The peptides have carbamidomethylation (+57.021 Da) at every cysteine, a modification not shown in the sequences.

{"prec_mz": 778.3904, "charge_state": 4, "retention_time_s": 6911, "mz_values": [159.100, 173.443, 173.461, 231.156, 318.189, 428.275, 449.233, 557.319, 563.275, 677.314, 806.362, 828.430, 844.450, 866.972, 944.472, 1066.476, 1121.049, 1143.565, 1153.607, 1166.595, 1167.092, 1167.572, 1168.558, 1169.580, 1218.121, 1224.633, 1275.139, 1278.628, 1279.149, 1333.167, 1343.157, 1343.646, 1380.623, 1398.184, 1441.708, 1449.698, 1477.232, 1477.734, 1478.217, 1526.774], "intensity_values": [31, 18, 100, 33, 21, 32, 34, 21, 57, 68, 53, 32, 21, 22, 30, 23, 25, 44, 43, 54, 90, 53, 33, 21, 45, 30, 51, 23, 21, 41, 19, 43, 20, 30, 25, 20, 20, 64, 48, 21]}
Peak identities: 159.100 is z1+, 231.156 is c2+, 318.189 is c3+, 428.275 is z4+, 449.233 is c4+, 557.319 is z5+, 563.275 is c5+, 677.314 is c6+, 806.362 is c7+, 828.430 is z8+, 844.450 is y8+, 866.972 is z17++, 944.472 is c17++, 1066.476 is c9+, 1153.607 is z22++, 1218.121 is z23++, 1224.633 is z12+, 1275.139 is z24++, 1477.232 is c28++, 1477.734 is c28++ M+1
Candidates: {"RGSMNNEM(ox)LSPEVGPVRDPLADGVEVLGR": 0.90}
Modifications: oxidation on M8 | Formula: C129H216N40O45S2 | Calculated monoisotopic mass: 3109.5285 Da | Bond coverage: 13 of 28 | Protein's organism: Mus musculus | Residues the ladder does not order: R1-G2, M8-L9, S10-E12, V13-R17, D18-A21, D22-V24, V26-G28

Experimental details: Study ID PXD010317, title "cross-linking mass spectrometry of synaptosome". Taxonomy: Mus musculus. Synaptosomes/microsomes isolated by sucrose-gradient centrifugation, cross-linked with 1 mM DSSO, reduced, alkylated, Lys-C/trypsin digested, SCX fractionated; C18 reversed-phase LC on Orbitrap with CID-MS2-MS3-ETD-MS2 acquisition. The sample: run type: fraction series; strain: C57BL/6; material: cerebellum; extract: synaptosome fraction; treatment: DSSO cross-linking; fraction: SCX fraction 18. The peptides result from digestion with trypsin. Data were collected with ETD fragmentation on LTQ Orbitrap Elite.